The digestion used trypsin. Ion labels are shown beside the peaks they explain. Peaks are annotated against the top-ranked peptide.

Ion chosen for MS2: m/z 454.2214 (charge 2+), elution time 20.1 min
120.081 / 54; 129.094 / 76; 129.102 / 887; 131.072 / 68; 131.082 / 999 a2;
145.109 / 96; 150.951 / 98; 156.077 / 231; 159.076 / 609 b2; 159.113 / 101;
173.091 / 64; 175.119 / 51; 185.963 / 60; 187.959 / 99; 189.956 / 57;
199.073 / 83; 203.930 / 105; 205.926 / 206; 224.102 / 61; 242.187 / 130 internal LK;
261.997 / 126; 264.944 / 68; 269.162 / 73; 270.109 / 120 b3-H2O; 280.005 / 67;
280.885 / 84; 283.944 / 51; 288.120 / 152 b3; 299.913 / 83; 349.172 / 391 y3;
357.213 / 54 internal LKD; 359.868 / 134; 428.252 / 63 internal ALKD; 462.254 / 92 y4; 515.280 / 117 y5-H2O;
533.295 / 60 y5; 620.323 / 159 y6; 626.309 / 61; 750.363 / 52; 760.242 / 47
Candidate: SAESALKDS 99%
PTMs: none
Formula: C36H62N10O17
Theoretical neutral mass: 906.4294 Da
Error: -1.3 ppm
Share of listed intensity explained: 48%
Cleavages seen: 5 of 8
Measured neutral mass: 906.428 Da
Termini: one end was not made by the enzyme
Residues the ladder does not order: S1-A2, K7-S9